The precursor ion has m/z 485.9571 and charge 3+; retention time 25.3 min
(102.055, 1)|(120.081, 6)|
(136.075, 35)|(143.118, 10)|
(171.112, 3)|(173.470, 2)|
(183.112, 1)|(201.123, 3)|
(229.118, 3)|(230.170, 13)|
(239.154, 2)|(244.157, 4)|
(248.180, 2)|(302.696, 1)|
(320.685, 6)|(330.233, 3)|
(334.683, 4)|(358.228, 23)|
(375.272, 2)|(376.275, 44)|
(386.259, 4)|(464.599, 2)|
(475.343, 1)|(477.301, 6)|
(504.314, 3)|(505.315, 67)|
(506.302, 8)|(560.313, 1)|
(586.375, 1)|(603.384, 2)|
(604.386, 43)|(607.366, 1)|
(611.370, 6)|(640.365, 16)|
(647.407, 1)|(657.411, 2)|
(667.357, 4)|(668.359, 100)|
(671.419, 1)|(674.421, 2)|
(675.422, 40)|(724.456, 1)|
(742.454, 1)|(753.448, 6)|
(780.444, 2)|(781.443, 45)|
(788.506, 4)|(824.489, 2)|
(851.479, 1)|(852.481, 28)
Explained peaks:
y1+ 376.275
y2+ 505.315
y3+ 604.386
y3++ 302.696
y4+ 675.422
y5+ 788.506
b1+ 358.228
b3+ 668.359
b4+ 781.443
b5+ 852.481
y2-H2O++ 244.157
y3-H2O+ 586.375
y4-H2O+ 657.411
a1+ 330.233
a3+ 640.365
a4+ 753.448
a5+ 824.489
int(AV-CO) 143.118
int(AV) 171.112
int(VE-CO) 201.123
int(VE) 229.118
immonium E 102.055
immonium F 120.081
immonium Y 136.075
cleaved tag 230.170
ID: (+229.16)-QYFIAVEK(+229.16)
Conf.: 45%
Runners-up: (+229.16)-QFYIAVEK(+229.16) (45%)
Precursor neutral mass: 1454.849 Da

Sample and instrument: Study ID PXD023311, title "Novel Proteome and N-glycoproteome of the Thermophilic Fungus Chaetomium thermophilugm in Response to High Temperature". Source species: Thermochaetoides thermophila. The study asks how the thermophilic fungus Chaetomium thermophilum adapts to high temperature. Mycelia grown for 3 days at the minimum, optimum and maximum growth temperatures (30, 50 and 55 °C) were compared by TMT-labelled quantitative proteomics and HILIC-enriched N-glycoproteomics. Sample conditions: strain: CGMCC 3.17990; material: mycelium; medium: CCM medium; time: 3 days growth; temperature: 30, 50 and 55 °C mixed in one TMT set; fraction: 13. Protease for the digest: trypsin. Which instrument and fragmentation? Q Exactive Plus and HCD.